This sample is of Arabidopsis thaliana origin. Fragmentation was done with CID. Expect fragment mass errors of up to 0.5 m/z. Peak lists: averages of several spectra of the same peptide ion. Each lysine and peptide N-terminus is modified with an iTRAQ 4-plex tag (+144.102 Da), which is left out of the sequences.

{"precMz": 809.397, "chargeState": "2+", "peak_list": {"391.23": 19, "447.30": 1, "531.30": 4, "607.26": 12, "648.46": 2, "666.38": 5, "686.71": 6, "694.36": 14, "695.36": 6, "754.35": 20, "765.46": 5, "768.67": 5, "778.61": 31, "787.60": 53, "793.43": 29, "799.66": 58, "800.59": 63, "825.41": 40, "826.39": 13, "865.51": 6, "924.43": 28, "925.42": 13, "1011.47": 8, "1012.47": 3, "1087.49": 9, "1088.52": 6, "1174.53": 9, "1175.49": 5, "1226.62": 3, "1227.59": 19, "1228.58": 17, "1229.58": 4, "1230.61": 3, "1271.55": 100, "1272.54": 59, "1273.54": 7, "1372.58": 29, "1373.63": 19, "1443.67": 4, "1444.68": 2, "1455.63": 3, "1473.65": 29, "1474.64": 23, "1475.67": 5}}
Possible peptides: {"TTPSYVAFTDSER": "firm"}
PTMs: only the fixed ones; Elemental formula: C68[13C]3H108N17[15N]O25; Cleavages seen: 10 of 12; Stretches of unproven order: T9-D10, S11-E12
Peak labels: 391.23 = y3+, 607.26 = y5+, 754.35 = y6+, 825.41 = y7+, 924.43 = y8+, 1087.49 = y9+, 1174.53 = y10+, 1271.55 = y11+, 1372.58 = y12+, 686.71 = y12++, 531.30 = b4+, 694.36 = b5+, 793.43 = b6+, 1011.47 = b8+, 1227.59 = b10+, 1443.67 = b12+, 666.38 = a5+, 765.46 = a6+, 800.59 = prec-H2O++, 695.36 = b5+ iso1, 826.39 = y7+ iso1, 925.42 = y8+ iso1, 1012.47 = b8+ iso1, 1088.52 = y9+ iso1, 1175.49 = y10+ iso1, 1228.58 = b10+ iso1, 1272.54 = y11+ iso1, 1373.63 = y12+ iso1, 1444.68 = b12+ iso1